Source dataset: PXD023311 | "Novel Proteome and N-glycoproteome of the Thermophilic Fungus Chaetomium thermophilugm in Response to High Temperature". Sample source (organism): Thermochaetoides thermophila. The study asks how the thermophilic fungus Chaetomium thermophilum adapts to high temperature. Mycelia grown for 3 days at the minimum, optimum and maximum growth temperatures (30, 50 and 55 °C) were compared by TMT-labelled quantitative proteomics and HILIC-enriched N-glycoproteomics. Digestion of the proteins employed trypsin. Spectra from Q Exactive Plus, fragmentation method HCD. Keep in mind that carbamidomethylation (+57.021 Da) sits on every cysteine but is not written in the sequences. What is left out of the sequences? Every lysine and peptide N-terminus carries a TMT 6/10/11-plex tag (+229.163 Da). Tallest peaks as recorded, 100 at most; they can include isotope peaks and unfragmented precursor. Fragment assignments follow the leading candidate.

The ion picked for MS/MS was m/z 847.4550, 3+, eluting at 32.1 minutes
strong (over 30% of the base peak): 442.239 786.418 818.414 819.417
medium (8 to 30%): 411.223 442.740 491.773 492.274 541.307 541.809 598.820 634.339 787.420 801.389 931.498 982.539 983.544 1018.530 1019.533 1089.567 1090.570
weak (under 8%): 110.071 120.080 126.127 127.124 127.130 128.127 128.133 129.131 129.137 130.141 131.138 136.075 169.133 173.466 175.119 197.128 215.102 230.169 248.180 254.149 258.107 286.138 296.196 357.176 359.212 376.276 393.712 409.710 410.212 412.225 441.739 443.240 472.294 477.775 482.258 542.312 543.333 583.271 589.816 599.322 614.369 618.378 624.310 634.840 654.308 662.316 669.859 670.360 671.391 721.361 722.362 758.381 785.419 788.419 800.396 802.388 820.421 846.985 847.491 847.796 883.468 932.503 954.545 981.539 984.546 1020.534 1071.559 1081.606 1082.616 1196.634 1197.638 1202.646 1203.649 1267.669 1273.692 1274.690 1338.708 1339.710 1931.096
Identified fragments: 175.119 y1 +R, 624.310 y5, 721.361 y6 +P, 818.414 y7 +P, 409.710 y7^2, 931.498 y8 +I, 1018.530 y9 +S, 1089.567 y10 +A, 1202.646 y11 +I, 1273.692 y12 +A, 359.212 b1 +E, 472.294 b2 +I, 543.333 b3 +A, 614.369 b4 +A, 671.391 b5 +G, 786.418 b6 +D, 883.468 b7 +P, 982.539 b8 +V, 1081.606 b9 +V, 1196.634 b10 +D, 1267.669 b11 +A, 1338.708 b12 +A, 800.396 y7-H2O, 801.389 y7-NH3, 1071.559 y10-H2O, 954.545 a8, 169.133 internal PV-CO, 197.128 internal PV, 215.102 internal VD, 258.107 internal DAA, 286.138 internal VDA, 296.196 internal PVV, 357.176 internal VDAA, 411.223 internal DPVV, 482.258 internal PVVDA, 136.075 imm Y, 230.169 intact tag, 126.127 reporter, 127.124 reporter, 127.130 reporter, 128.127 reporter, 128.133 reporter, 129.131 reporter, 129.137 reporter, 130.141 reporter, 131.138 reporter, 410.212 y7^2+i, 412.225 internal DPVV+i, 722.362 y6+i, 787.420 b6+i, 788.419 b6+2i, 802.388 y7-NH3+i, 819.417 y7+i, 820.421 y7+2i, 932.503 y8+i, 983.544 b8+i, 984.546 b8+2i, 1019.533 y9+i, 1020.534 y9+2i, 1082.616 b9+i, 1090.570 y10+i, 1197.638 b10+i, 1203.649 y11+i, 1274.690 y12+i, 1339.710 b12+i
What it could be:
* EIAAGDPVVDAAIASIPPSAYQR (99%)
Modified residues: only the fixed ones
Elemental formula: C110[13C]4H183N28[15N]O36
Monoisotopic mass: 2539.3485 Da
Mass error: -2.1 ppm
Explained intensity: 70%
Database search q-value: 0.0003
Source protein: MICOS complex subunit MIC60 (CTHT_0073820, G0SHY5)
Observed mass: 2539.343 Da